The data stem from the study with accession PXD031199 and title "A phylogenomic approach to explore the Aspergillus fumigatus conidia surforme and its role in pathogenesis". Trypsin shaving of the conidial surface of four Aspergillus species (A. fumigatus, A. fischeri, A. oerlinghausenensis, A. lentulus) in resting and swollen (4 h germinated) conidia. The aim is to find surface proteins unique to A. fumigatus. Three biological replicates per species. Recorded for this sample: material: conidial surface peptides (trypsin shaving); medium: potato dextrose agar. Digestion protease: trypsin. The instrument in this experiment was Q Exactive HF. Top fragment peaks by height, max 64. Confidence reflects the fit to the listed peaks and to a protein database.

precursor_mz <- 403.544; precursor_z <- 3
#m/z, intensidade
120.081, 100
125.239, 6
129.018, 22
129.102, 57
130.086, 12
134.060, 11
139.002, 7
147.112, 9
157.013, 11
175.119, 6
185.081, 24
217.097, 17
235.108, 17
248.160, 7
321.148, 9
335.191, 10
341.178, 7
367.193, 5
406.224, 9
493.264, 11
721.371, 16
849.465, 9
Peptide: FDPKDLSASTK, very high
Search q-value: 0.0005; Observed mass: 1207.610 Da; Specificity: one end was not made by the enzyme
Matched peaks: 120.081 -> Imm-F | 129.102 -> y1-H2O | 130.086 -> y1-NH3 | 147.112 -> y1 | 235.108 -> a2 | 248.160 -> y2 | 335.191 -> y3 | 341.178 -> int. DPK | 406.224 -> y4 | 493.264 -> y5 | 721.371 -> y7 | 849.465 -> y8